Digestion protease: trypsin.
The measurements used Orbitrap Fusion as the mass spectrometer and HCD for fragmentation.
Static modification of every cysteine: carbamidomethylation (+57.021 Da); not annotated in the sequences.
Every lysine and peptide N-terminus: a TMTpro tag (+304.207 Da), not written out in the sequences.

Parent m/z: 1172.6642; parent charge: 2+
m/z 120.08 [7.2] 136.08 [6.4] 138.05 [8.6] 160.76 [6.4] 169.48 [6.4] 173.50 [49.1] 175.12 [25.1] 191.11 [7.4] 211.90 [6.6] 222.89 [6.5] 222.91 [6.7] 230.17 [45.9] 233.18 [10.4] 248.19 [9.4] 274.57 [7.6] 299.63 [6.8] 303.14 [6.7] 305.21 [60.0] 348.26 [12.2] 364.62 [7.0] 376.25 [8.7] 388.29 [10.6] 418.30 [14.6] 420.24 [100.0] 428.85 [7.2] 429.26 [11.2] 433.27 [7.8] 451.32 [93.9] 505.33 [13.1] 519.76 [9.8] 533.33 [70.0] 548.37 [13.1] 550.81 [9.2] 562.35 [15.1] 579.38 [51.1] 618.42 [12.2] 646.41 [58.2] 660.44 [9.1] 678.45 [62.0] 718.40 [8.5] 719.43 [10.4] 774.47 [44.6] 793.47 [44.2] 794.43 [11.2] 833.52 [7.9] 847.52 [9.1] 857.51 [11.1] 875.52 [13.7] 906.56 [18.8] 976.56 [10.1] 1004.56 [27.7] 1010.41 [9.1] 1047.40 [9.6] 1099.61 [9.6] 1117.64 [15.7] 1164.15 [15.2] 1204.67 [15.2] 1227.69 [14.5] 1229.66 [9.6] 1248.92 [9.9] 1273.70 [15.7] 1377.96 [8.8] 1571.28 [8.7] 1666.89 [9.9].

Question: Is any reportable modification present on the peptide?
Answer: Negative.

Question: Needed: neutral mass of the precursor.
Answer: First m/z − 1.00728, then × 2: 2343.314 Da.

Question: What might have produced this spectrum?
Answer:
* DLLQTELSSFLDVQK | 0.99

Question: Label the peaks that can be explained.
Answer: 451.32 [y1 +K] | 579.38 [y2 +Q] | 678.45 [y3 +V] | 793.47 [y4 +D] | 906.56 [y5 +L] | 1227.69 [y8 +SSF] | 420.24 [b1 +D] | 533.33 [b2 +L] | 646.41 [b3 +L] | 774.47 [b4 +Q] | 875.52 [b5 +T] | 1004.56 [b6 +E] | 1117.64 [b7 +L] | 1204.67 [b8 +S] | 1666.89 [b12] | 562.35 [y2-17] | 857.51 [b5-18] | 1273.70 [b9-18] | 505.33 [a2] | 618.42 [a3] | 847.52 [a5] | 976.56 [a6] | 1164.15 [p-17^2] | 120.08 [imm F] | 305.21 [intact tag]

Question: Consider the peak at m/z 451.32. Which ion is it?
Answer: m/z 451.32 is assigned as y1, that is, the last residue (K), charge 1+.

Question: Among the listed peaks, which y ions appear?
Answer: y1, y2, y3, y4, y5 and y8.

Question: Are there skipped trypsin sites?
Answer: The peptide contains none.

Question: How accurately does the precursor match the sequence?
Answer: The m/z should be 1172.6664 in theory, so the error is -1.9 ppm.